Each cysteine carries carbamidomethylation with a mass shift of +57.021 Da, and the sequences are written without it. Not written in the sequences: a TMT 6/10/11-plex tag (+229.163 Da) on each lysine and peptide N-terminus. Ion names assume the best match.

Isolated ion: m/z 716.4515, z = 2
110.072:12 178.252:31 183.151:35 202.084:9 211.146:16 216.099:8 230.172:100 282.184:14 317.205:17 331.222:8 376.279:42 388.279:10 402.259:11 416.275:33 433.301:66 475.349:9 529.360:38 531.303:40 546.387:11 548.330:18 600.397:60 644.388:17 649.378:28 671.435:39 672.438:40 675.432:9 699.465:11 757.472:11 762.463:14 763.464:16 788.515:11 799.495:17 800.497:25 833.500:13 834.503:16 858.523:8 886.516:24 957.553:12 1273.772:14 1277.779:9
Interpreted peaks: {"376.279": "y1 +K", "475.349": "y2 +V", "546.387": "y3 +A", "675.432": "y4 +E", "788.515": "y5 +L", "331.222": "b1 +T", "402.259": "b2 +A", "531.303": "b3 +E", "644.388": "b4 +I", "757.472": "b5 +L", "886.516": "b6 +E", "957.553": "b7 +A", "529.360": "y3-NH3", "858.523": "a6", "230.172": "intact tag"}
Leading candidate: TAEILEAVK [0.99]
Modifications: only the fixed ones
Mass error: +9.4 ppm
Share of listed intensity explained: 38%
Bonds covered: 8 of 8
Protein match: Large ribosomal subunit protein bL12 (rplL, B8G1V3)
Taxon: Desulfitobacterium hafniense
Order taken from the database: none

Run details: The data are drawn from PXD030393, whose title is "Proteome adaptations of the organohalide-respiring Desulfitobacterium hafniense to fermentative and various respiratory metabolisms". The sample was sourced from Desulfitobacterium hafniense DCB-2. The digestion used trypsin. The peptide ions were fragmented by HCD; the mass spectrometer was Orbitrap Fusion Lumos.